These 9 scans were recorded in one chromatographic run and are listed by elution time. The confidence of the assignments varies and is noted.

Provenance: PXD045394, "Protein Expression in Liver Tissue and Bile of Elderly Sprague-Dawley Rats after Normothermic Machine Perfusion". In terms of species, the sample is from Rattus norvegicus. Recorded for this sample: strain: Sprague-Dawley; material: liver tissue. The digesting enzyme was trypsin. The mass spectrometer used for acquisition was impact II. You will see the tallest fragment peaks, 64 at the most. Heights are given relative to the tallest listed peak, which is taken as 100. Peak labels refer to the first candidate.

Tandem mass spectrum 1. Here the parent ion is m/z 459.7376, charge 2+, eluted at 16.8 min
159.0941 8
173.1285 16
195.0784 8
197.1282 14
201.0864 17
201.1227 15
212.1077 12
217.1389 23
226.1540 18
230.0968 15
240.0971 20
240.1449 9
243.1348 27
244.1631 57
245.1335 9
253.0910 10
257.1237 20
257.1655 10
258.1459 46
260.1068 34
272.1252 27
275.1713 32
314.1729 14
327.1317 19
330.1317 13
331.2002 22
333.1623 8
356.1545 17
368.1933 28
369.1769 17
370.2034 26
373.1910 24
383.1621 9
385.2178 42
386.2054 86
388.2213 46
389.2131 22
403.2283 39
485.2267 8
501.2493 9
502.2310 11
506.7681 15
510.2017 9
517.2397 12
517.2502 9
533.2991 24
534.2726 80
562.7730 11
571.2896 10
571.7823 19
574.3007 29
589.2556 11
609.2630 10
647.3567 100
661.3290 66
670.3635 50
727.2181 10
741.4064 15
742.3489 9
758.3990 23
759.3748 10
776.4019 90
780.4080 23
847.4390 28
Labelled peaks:
275.1713: y(2) +QK
403.2283: y(3) +Q
534.2726: y(4) +M
647.3567: y(5) +L
776.4019: y(6) +E
847.4390: y(7) +A
272.1252: b(3) +AAE
258.1459: y(2)-NH3
385.2178: y(3)-H2O
386.2054: y(3)-NH3
517.2397: y(4)-NH3
758.3990: y(6)-H2O
759.3748: y(6)-NH3
314.1729: int(AEL)
373.1910: int(LMQ)
501.2493: int(LMQQ)
502.2310: int(ELMQ)
Candidate: AAELMQQK (firm)

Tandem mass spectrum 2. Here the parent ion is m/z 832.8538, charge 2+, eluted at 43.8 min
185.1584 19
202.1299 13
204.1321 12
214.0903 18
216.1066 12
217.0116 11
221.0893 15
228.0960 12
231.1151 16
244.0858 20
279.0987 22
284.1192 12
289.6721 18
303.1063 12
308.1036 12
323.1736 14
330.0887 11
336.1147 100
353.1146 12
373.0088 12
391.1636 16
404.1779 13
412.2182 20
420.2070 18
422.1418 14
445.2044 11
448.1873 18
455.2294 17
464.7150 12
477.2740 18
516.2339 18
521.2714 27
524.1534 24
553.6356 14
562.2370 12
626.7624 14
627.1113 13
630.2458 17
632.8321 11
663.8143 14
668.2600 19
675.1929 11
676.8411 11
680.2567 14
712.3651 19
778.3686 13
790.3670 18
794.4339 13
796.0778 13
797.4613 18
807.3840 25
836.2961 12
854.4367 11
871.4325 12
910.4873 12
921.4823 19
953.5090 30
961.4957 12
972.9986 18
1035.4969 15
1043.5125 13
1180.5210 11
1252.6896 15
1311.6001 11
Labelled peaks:
807.3840: y(7)
1035.4969: y(9) +DL
221.0893: b(2) +YG
336.1147: b(3) +D
790.3670: y(7)-NH3
1311.6001: y(11)-H2O
Candidate: YGDMYDLSTNTQEK (tentative)

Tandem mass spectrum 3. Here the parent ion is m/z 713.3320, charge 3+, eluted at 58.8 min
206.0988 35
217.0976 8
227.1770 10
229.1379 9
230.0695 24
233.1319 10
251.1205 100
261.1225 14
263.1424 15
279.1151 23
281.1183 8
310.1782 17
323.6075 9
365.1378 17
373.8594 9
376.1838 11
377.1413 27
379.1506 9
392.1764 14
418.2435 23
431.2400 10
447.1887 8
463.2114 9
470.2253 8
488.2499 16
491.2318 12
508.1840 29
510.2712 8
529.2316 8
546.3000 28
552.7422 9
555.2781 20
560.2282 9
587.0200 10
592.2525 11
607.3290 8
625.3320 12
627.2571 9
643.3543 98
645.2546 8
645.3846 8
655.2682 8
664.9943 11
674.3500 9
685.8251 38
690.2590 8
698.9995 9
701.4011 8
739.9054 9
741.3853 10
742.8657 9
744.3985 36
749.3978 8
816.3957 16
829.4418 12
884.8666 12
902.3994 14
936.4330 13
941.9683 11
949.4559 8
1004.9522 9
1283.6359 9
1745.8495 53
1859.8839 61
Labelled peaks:
310.1782: y(2) +YK
555.2781: y(9) 2+
1283.6359: y(11) +SS
685.8251: y(12) 2+ +S
1745.8495: y(15) +DFL
1859.8839: y(16) +N
279.1151: b(2) +MF
508.1840: b(4) +ND
251.1205: a(2)
376.1838: int(DFL)
Candidate: MFNDFLSSSSDKQNNLYK (tentative)

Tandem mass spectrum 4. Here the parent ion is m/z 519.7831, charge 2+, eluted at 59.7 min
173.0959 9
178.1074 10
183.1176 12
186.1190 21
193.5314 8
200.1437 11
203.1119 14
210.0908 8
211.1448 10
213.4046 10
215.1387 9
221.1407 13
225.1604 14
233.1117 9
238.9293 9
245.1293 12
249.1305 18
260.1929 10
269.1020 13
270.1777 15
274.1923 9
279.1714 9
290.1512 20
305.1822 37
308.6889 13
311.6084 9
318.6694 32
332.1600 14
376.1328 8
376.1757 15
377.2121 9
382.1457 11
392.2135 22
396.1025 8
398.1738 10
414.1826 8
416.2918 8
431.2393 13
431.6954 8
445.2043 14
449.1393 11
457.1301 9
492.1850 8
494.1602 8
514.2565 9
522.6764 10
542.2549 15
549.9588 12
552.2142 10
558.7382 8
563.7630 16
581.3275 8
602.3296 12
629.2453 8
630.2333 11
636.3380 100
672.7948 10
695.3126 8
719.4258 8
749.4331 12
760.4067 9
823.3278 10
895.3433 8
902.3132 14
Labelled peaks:
305.1822: y(3) +TGK
392.2135: y(4) +S
636.3380: y(6) +PF
318.6694: y(6) 2+
749.4331: y(7) +L
290.1512: b(3) +AAF
332.1600: int(PFS)
Candidate: AAFLPFSTGK (tentative)

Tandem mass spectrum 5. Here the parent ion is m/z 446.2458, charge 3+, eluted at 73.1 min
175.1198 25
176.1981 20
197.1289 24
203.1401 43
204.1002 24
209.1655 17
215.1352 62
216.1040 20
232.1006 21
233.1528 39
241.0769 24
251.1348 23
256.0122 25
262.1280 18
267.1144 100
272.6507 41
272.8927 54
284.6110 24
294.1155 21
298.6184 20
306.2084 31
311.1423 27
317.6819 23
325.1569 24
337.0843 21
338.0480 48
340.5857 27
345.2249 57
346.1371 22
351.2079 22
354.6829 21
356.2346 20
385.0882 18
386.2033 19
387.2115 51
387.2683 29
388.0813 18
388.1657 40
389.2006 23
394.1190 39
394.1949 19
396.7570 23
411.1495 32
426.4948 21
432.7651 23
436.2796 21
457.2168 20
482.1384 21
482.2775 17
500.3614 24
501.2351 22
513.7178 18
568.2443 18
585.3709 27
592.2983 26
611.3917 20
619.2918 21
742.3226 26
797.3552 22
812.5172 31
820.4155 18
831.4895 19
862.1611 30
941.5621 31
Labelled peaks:
175.1198: y(1) +R
387.2683: y(3) +IV
500.3614: y(4) +L
941.5621: y(8)
611.3917: y(5)-NH3
267.1144: a(2)
Candidate: YMTEAIQLIVR (speculative)

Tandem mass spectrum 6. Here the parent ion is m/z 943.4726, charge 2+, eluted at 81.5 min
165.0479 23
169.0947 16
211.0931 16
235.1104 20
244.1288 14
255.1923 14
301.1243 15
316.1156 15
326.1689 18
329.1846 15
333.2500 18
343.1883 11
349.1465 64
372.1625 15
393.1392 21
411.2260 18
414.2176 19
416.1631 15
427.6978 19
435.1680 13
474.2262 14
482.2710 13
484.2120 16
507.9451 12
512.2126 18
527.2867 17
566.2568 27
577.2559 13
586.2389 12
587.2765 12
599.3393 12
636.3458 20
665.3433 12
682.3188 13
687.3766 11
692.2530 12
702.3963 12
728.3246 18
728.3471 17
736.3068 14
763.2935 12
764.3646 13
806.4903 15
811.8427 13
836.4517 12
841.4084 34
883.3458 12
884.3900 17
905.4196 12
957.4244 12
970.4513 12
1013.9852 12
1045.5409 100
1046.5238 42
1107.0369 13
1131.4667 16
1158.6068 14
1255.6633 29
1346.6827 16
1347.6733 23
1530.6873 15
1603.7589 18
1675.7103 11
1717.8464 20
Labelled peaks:
687.3766: y(6)
1045.5409: y(9) +PFN
1158.6068: y(10) +L
1346.6827: y(12) +GM
1717.8464: y(15) +LEE
169.0947: b(2) +AP
411.2260: b(4) +LE
728.3246: b(7) +EGM
841.4084: b(8) +L
Candidate: APLEEGMLPFNLAEAQR (fair)

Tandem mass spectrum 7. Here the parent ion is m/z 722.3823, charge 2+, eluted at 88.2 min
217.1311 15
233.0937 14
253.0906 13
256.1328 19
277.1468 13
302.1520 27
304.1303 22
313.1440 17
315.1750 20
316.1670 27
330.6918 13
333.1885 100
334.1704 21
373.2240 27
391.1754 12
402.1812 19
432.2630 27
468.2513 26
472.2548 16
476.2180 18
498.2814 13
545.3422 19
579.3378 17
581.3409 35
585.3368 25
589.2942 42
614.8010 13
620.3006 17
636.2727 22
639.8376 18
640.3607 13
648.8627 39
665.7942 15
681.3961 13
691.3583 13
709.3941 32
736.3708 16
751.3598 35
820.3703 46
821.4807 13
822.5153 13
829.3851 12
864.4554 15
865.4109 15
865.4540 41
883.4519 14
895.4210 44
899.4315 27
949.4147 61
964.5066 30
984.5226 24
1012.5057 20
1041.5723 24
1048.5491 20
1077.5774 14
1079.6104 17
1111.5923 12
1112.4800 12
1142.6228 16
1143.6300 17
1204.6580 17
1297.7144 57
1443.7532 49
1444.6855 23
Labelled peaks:
333.1885: y(2) +WK
432.2630: y(3) +V
545.3422: y(4) +L
821.4807: y(6) +LY
1041.5723: y(8) +GY
1142.6228: y(9) +T
648.8627: y(11) 2+ +PG
302.1520: b(3) +FPG
736.3708: b(7)
899.4315: b(8) +Y
1012.5057: b(9) +L
1111.5923: b(10) +V
316.1670: y(2)-NH3
639.8376: y(11)-H2O 2+
217.1311: a(2)
984.5226: a(9)
589.2942: int(PGTGYL)
1143.6300: y(9) 13C
Candidate: FPGTGYLYLVWK (firm)

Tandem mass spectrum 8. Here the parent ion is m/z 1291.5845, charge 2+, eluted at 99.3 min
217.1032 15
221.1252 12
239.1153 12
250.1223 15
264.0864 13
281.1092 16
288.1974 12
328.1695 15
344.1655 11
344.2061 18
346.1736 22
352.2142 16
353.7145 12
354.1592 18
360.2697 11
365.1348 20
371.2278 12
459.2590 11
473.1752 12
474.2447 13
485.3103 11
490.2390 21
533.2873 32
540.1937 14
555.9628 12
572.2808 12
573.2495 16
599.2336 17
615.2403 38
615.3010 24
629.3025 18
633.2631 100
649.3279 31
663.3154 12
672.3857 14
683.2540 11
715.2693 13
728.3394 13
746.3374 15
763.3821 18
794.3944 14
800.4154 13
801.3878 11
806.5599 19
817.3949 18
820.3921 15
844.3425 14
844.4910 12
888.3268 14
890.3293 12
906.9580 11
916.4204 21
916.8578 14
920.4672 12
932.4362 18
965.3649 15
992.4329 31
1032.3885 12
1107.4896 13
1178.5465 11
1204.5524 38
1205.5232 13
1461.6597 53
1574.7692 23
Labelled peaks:
533.2873: y(5)
1107.4896: y(10)
1204.5524: y(11) +P
1461.6597: y(14) +GLS
1574.7692: y(15) +I
633.2631: b(5)
1178.5465: b(10)
615.2403: b(5)-H2O
Candidate: MMPSWFDIIGLSPDSQEDESGIK (fair)

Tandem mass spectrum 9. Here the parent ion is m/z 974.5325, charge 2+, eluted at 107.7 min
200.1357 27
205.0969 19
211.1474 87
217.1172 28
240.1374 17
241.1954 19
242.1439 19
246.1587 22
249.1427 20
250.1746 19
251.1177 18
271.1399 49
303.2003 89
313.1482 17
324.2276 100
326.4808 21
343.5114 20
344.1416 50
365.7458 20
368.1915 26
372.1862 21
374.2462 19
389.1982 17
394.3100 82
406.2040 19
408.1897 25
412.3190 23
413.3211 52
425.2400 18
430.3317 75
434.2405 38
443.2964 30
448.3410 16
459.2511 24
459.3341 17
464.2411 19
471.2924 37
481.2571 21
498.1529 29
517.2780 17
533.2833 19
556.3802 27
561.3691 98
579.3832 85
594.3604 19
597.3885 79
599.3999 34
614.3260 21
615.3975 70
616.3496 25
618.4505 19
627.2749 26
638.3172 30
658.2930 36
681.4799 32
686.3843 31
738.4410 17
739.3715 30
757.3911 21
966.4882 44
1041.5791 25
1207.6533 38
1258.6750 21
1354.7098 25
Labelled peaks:
303.2003: y(3) +VGK
434.2405: y(4) +M
739.3715: y(7) +TGF
1207.6533: y(11)
1354.7098: y(12) +F
271.1399: b(2) +[Carbamyl]-NI
368.1915: b(3) +P
594.3604: b(5) +LL
Candidate: [Carbamyl]-NIPLLFLQNITGFMVGK (speculative)